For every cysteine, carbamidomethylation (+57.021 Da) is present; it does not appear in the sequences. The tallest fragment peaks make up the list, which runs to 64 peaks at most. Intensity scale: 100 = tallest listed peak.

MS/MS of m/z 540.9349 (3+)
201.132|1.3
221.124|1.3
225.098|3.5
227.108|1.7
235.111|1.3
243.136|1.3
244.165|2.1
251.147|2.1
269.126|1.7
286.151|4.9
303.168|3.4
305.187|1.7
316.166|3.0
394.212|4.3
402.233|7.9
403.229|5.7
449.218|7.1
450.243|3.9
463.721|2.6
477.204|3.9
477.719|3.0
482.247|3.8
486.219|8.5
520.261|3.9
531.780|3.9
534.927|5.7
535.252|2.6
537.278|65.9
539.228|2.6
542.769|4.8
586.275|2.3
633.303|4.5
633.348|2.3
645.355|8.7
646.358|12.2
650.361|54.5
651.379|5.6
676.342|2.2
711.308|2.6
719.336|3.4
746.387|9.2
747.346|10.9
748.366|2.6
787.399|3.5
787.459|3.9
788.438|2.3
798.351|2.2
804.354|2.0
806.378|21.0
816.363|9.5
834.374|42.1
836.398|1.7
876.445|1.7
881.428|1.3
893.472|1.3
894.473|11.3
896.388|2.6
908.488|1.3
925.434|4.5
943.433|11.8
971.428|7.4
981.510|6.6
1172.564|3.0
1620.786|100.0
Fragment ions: 450.243 (y3 +FQR) | 537.278 (y4 +S) | 650.361 (y5 +I) | 394.212 (y6 2+ +H) | 1172.564 (y10) | 746.387 (y12 2+ +YR) | 449.218 (b3 +(+42.01)-SYR) | 633.303 (b5 +PS) | 747.346 (b6 +N) | 834.374 (b7 +S) | 971.428 (b8 +H) | 486.219 (b8 2+) | 542.769 (b9 2+ +I) | 586.275 (b10 2+ +S) | 286.151 (y2-NH3) | 520.261 (y4-NH3) | 816.363 (b7-H2O) | 806.378 (a7) | 943.433 (a8) | 534.927 (p-H2O 3+) | 535.252 (p-NH3 3+) | 1620.786 (p) | 225.098 (SH internal)
Possible identities:
1) (+42.01)-SYRPSNSHISFQR	0.99
Mods: acetylation on the N-terminus
Chemical formula: C70H105N23O22
Matched intensity: 74%
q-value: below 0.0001
Precursor neutral mass: 1619.783 Da

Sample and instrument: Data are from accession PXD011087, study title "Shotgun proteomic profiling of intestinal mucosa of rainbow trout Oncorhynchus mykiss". Organism(s): Oncorhynchus mykiss. Sample details: material: posterior intestinal mucosa; treatment: mock exposure (sterile tryptic soya broth); time: 3 days post exposure; extract: FASP tryptic digest. Proteolytic enzyme: trypsin. Which instrument? TripleTOF 5600.